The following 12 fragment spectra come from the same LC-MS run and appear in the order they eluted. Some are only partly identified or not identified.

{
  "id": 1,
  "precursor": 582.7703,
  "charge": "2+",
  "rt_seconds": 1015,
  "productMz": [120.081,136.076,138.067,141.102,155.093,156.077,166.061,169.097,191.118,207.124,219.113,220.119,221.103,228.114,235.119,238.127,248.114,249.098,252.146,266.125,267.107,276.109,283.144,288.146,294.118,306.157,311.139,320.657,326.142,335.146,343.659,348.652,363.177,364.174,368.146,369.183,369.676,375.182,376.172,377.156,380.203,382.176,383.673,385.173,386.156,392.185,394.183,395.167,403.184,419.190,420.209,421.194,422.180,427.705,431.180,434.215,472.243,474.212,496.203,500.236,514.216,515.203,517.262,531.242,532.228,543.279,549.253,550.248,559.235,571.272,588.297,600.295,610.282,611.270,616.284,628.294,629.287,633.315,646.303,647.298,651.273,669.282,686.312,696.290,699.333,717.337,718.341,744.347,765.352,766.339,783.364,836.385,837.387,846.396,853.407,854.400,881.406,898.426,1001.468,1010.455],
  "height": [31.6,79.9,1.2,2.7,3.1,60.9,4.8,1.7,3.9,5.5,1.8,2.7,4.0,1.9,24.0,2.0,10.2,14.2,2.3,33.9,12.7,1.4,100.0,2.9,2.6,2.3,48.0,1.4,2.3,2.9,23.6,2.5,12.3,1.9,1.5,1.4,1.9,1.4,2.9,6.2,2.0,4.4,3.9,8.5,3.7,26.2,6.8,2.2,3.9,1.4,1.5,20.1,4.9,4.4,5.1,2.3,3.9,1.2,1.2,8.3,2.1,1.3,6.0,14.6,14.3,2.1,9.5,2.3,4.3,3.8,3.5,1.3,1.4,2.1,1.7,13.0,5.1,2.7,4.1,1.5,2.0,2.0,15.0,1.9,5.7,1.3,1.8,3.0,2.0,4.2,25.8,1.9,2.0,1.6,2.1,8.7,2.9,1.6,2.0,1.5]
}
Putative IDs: not identified

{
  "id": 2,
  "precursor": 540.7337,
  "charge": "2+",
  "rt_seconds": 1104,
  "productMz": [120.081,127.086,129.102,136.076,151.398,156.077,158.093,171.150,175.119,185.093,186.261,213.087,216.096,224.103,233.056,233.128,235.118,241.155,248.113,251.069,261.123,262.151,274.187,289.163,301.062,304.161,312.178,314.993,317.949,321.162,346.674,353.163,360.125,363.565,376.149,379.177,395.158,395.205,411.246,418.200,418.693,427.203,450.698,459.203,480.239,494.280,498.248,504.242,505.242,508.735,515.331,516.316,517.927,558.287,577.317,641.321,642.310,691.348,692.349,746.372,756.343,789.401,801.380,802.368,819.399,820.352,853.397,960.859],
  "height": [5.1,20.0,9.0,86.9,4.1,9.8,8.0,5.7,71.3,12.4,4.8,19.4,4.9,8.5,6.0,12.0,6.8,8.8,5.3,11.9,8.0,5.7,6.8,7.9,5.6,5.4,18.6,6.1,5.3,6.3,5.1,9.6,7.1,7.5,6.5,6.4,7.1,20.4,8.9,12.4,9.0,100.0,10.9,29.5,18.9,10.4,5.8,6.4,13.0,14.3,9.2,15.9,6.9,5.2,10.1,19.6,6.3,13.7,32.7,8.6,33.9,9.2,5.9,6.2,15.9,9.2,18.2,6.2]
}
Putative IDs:
- YPDM(ox)M(ox)VHR, good
Calculated mass: 1079.4528 Da | Backbone bonds with an ion: 7 of 7
Marked peaks: {"175.119": "y_1", "312.178": "y_2", "411.246": "y_3", "558.287": "y_4", "353.163": "y_5(2+)", "820.352": "y_6", "459.203": "y_7(2+)", "261.123": "b_2", "376.149": "b_3", "158.093": "y_1-NH3", "494.280": "y_4-CH4SO", "641.321": "y_5-CH4SO", "321.162": "y_5-CH4SO(2+)", "756.343": "y_6-CH4SO", "853.397": "y_7-CH4SO", "427.203": "y_7-CH4SO(2+)", "233.128": "a_2", "508.735": "precursor-CH4SO(2+)", "360.125": "internal PDM(ox)", "136.076": "Y immonium"}

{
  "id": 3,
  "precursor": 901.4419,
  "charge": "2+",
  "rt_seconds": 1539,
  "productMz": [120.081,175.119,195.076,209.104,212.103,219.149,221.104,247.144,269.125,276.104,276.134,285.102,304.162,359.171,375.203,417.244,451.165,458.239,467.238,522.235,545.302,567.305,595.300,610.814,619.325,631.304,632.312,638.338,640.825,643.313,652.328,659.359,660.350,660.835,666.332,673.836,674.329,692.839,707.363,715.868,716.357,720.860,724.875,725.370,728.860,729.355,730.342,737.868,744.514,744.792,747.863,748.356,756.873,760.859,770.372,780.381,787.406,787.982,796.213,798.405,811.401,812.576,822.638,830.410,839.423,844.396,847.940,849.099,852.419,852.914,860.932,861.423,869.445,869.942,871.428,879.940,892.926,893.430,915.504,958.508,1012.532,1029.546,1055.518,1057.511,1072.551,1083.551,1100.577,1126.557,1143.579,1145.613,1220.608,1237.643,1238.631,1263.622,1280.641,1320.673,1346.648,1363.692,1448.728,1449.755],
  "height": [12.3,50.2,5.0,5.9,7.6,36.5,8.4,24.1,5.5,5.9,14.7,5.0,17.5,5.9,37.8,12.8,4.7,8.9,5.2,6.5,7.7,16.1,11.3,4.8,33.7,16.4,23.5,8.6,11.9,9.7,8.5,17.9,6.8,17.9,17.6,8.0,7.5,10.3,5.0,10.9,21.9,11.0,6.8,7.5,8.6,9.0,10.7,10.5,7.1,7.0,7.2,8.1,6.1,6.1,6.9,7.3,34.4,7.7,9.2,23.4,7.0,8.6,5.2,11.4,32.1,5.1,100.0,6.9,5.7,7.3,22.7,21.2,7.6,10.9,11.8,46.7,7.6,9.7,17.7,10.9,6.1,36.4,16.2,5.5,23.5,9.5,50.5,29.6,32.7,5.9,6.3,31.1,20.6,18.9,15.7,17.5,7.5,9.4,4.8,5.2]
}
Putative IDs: none found

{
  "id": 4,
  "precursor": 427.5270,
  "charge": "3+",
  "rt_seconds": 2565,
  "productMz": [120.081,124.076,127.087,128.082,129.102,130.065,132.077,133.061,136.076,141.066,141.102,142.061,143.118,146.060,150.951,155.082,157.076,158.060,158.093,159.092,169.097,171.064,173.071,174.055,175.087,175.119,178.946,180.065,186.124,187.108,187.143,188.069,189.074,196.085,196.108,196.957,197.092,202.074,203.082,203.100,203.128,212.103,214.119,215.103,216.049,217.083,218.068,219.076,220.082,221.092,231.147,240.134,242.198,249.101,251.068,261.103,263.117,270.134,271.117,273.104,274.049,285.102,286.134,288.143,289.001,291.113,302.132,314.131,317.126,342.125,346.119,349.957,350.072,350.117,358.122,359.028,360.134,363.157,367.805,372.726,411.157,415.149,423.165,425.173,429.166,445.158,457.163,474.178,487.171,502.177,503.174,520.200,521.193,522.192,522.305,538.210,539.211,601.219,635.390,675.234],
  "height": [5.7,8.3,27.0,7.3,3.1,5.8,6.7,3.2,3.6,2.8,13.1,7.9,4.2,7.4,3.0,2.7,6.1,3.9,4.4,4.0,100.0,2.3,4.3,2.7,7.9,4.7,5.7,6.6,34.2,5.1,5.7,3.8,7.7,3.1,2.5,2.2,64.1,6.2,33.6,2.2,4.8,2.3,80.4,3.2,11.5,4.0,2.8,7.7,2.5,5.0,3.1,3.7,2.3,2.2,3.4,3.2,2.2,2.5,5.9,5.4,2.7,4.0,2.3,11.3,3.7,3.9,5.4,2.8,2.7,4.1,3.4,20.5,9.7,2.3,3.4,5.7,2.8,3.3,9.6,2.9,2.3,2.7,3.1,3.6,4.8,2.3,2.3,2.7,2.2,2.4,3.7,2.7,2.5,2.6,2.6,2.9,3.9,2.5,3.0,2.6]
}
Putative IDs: no confident match

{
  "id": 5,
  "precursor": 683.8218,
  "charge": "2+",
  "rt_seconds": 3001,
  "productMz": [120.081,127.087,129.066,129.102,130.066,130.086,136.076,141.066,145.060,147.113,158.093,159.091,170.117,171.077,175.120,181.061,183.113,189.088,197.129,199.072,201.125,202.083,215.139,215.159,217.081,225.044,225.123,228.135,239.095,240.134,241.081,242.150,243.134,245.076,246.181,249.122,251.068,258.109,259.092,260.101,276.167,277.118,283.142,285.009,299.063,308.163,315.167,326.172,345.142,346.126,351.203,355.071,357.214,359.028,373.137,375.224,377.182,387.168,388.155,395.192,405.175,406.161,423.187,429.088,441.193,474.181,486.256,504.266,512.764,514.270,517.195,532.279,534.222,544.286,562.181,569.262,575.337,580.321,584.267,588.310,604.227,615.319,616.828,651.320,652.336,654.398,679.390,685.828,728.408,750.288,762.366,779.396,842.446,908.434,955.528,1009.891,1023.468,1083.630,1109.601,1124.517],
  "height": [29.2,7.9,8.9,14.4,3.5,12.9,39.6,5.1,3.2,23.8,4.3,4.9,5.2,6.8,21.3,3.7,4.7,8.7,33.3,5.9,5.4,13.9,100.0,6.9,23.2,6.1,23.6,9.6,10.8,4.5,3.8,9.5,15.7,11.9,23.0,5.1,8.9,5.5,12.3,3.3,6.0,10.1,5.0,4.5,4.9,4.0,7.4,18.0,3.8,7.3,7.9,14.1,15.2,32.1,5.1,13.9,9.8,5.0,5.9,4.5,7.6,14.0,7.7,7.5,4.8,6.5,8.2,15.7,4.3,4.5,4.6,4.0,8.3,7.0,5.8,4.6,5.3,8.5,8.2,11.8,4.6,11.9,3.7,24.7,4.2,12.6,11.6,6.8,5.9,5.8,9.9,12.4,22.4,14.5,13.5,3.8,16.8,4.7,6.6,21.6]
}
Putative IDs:
- ELTDEQFEEVK, firm
Calculated mass: 1365.6300 Da | Backbone bonds with an ion: 9 of 10
Marked peaks: {"147.113": "y_1", "246.181": "y_2", "375.224": "y_3", "504.266": "y_4", "326.172": "y_5(2+)", "779.396": "y_6", "908.434": "y_7", "1023.468": "y_8", "1124.517": "y_9", "243.134": "b_2", "129.102": "y_1-H2O", "130.086": "y_1-NH3", "357.214": "y_3-H2O", "486.256": "y_4-H2O", "762.366": "y_6-NH3", "225.123": "b_2-H2O", "441.193": "b_4-H2O", "215.139": "a_2", "346.126": "internal TDE", "373.137": "internal DEQ", "387.168": "internal EQF-H2O", "405.175": "internal EQF", "406.161": "internal FEE", "474.181": "internal TDEQ", "534.222": "internal EQFE", "120.081": "F immonium"}

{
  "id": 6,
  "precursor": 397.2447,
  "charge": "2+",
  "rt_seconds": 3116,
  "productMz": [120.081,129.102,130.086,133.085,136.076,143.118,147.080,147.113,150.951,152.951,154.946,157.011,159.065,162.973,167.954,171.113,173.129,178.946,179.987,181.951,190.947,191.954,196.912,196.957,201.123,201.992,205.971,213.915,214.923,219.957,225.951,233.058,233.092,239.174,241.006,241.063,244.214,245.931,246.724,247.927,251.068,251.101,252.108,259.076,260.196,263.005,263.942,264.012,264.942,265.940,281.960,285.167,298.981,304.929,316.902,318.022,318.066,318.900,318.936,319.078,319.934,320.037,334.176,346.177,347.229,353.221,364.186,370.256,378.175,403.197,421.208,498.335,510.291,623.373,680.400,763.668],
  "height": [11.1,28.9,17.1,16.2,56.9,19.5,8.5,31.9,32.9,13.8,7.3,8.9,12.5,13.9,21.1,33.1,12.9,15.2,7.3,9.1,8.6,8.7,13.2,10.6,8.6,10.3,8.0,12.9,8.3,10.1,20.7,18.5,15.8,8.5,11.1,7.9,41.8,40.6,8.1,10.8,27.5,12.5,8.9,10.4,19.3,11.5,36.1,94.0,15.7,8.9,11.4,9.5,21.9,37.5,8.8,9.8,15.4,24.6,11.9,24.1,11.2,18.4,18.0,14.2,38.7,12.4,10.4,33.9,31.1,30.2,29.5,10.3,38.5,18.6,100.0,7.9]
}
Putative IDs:
- LGLYSIK, good
Calculated mass: 792.4745 Da | Backbone bonds with an ion: 6 of 6
Marked peaks: {"147.113": "y_1", "260.196": "y_2", "347.229": "y_3", "510.291": "y_4", "623.373": "y_5", "680.400": "y_6", "171.113": "b_2", "129.102": "y_1-H2O", "130.086": "y_1-NH3", "143.118": "a_2", "334.176": "internal GLY", "346.177": "internal LYS-H2O", "364.186": "internal LYS", "421.208": "internal GLYS", "136.076": "Y immonium"}

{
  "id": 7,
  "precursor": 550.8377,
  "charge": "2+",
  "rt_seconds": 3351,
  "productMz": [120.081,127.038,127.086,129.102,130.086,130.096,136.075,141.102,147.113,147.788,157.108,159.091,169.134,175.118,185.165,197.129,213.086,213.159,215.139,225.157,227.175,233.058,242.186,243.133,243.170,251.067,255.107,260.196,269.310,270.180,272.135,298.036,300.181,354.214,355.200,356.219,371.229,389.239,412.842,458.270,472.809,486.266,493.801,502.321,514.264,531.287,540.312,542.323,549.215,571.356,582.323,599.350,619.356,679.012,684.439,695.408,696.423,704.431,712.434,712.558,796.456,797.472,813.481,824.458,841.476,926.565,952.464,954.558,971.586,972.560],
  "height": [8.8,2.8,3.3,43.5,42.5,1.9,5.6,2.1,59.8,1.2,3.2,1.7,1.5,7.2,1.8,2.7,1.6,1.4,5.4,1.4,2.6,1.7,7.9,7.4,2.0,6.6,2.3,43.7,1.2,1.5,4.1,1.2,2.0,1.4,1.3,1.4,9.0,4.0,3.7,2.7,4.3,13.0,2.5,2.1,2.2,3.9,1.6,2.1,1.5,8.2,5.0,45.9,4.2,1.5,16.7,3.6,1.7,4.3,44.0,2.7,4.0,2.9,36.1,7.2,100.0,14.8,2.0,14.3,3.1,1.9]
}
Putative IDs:
- KLGSVNLELK, tentative
- KLGSVLNELK, speculative
Marked peaks for the leading candidate: {"147.113": "y_1", "260.196": "y_2", "389.239": "y_3", "502.321": "y_4", "242.186": "b_2", "599.350": "b_6", "300.181": "b_6(2+)", "712.434": "b_7", "841.476": "b_8", "954.558": "b_9", "129.102": "y_1-H2O", "130.086": "y_1-NH3", "243.170": "y_2-NH3", "371.229": "y_3-H2O", "225.157": "b_2-NH3", "582.323": "b_6-NH3", "695.408": "b_7-NH3", "571.356": "a_6", "684.439": "a_7", "813.481": "a_8", "926.565": "a_9", "542.323": "precursor-NH3(2+)", "215.139": "internal LE-CO", "243.133": "internal LE", "356.219": "internal LEL"}

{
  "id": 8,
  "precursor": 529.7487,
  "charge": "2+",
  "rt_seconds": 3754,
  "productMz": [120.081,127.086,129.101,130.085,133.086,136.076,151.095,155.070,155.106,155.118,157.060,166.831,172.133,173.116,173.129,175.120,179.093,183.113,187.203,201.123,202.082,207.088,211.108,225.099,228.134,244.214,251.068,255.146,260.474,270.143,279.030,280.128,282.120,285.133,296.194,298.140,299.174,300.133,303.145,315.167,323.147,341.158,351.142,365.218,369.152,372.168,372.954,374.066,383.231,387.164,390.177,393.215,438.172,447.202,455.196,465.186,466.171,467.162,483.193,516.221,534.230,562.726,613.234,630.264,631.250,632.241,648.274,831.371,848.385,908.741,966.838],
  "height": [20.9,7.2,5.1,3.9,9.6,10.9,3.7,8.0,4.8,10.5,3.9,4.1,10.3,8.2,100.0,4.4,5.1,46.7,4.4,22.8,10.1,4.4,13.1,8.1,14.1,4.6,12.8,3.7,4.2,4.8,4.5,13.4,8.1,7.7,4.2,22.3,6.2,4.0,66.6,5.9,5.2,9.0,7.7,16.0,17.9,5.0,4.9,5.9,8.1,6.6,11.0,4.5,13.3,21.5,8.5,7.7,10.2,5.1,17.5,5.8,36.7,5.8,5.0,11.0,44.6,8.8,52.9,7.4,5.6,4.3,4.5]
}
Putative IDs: none found

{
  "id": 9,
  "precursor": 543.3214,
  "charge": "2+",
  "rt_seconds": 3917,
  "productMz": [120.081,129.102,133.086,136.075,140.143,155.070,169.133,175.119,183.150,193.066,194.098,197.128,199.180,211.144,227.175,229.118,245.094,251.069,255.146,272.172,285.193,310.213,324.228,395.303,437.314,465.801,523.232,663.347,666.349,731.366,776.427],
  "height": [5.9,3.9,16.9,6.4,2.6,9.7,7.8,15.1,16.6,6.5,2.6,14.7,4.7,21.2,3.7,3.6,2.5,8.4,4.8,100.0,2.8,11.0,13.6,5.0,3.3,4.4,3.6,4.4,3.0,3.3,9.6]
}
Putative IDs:
- VPLIIYDPR, fair
Marked peaks: {"175.119": "y_1", "272.172": "y_2", "663.347": "y_5", "776.427": "y_6", "197.128": "b_2", "310.213": "b_3", "255.146": "y_2-NH3", "169.133": "a_2", "183.150": "internal PL-CO", "199.180": "internal LI-CO", "211.144": "internal PL", "227.175": "internal LI", "324.228": "internal PLI", "437.314": "internal PLII", "136.075": "Y immonium"}

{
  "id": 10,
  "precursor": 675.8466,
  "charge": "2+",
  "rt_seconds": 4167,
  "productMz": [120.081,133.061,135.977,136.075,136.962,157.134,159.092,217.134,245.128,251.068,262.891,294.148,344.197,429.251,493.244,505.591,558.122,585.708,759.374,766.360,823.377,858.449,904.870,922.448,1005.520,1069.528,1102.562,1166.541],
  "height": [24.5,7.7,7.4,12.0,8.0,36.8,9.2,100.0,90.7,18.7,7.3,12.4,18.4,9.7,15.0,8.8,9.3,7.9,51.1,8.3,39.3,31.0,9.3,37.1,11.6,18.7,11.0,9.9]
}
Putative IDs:
- AIPFVGSWAQM(ox)K, good
Calculated mass: 1349.6802 Da | Backbone bonds with an ion: 6 of 11
Marked peaks: {"294.148": "y_2", "493.244": "y_4", "766.360": "y_6", "823.377": "y_7", "922.448": "y_8", "1069.528": "y_9", "429.251": "b_4", "858.449": "b_8", "1005.520": "y_9-CH4SO", "157.134": "a_2", "344.197": "internal PFV", "120.081": "F immonium", "159.092": "W immonium"}

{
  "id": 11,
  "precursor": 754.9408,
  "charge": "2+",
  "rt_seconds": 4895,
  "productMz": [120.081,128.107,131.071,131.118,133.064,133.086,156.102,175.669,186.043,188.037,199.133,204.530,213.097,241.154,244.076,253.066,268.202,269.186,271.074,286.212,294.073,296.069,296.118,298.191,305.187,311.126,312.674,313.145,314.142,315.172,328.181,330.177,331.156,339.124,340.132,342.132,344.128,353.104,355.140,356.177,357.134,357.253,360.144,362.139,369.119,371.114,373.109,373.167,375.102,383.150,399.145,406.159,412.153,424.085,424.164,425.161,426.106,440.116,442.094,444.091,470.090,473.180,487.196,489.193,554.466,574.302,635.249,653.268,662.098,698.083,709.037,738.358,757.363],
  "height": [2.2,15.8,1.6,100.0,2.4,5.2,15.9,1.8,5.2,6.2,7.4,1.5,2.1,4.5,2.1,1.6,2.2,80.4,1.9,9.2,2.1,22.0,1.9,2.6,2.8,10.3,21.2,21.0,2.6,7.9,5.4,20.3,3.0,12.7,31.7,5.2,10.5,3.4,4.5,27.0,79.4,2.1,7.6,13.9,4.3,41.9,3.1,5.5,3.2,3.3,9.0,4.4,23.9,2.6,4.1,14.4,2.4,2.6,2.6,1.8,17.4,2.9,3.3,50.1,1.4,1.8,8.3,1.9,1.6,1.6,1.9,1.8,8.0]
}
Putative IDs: unassigned

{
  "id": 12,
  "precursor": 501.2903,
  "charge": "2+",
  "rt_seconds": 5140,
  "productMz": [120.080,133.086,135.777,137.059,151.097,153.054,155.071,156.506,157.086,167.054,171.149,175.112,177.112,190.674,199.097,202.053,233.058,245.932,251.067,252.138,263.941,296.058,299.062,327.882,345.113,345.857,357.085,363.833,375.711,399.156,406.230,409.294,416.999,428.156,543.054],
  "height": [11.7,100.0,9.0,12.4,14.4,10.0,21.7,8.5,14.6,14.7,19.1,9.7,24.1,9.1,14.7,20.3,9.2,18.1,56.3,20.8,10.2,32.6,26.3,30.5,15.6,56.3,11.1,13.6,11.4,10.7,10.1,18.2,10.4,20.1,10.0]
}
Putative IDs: not identified

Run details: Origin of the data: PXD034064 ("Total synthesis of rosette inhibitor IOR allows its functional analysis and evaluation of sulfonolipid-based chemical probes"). The study examines the function and protein binding partners of the bacterial sulfonolipid IOR-1A, an inhibitor of rosette formation in the choanoflagellate Salpingoeca rosetta. Synthetic photoaffinity IOR probes were applied to live cells or lysates of S. rosetta and of the bacteria Algoriphagus machipongonensis and Echinicola pacifica. After UV crosslinking, probe-bound proteins were enriched and identified by chemical proteomics. Photoaffinity probe (7.5 µM) labelling with UV crosslinking, then click chemistry to biotin-TAMRA. Streptavidin enrichment with on-bead trypsin/Lys-C digestion, or in-gel digestion. Nano-LC on a 50 cm C18 column, DDA on Q Exactive Plus/HF. Proteins were cut into peptides with trypsin.